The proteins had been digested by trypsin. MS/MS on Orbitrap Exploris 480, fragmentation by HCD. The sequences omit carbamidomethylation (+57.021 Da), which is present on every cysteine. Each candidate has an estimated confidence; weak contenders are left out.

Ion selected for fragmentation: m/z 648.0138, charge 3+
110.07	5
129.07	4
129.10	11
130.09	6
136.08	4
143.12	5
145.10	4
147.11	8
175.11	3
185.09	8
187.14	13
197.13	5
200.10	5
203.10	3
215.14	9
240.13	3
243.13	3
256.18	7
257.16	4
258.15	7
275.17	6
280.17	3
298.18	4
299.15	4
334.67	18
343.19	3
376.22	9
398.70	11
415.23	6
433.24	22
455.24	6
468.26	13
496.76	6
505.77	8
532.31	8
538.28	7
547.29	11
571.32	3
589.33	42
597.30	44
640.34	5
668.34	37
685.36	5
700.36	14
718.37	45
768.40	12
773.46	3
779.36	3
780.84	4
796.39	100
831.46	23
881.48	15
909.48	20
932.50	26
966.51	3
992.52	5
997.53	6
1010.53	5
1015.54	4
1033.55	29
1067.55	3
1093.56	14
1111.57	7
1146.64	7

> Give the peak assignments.
129.10 y1-H2O
130.09 y1-NH3
147.11 y1
175.11 int(TT-CO)
185.09 int(TT-H2O)
187.14 int(IT-CO)
197.13 int(VP)
200.10 int(AQ)
203.10 int(TT)
215.14 int(IT)
243.13 int(IE)
256.18 b2
257.16 y2-H2O
258.15 y2-NH3
275.17 y2
299.15 b5²⁺
334.67 b6²⁺
376.22 y3
398.70 b7²⁺
415.23 y4-H2O
433.24 y4
455.24 b8²⁺
468.26 b4
496.76 b9-H2O²⁺
505.77 b9²⁺
532.31 y5
547.29 b10-H2O²⁺
571.32 y6-H2O
589.33 y6
597.30 b5
640.34 a6
668.34 b6
700.36 y7-H2O
718.37 y7
768.40 a7
779.36 b7-NH3
796.39 b7
831.46 y8
881.48 a8
909.48 b8
932.50 y9
992.52 b9-H2O
1010.53 b9
1015.54 y10-H2O
1033.55 y10
1093.56 b10-H2O
1111.57 b10
1146.64 y11

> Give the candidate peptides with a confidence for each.
* RVPDEAQITTIEGVGTQK: very strong

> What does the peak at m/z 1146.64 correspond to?
m/z 1146.64 represents y11, namely the last 11 residues (ITTIEGVGTQK), charge 1+.

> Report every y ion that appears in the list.
y1, y2, y3, y4, y5, y6, y7, y8, y9, y10 and y11.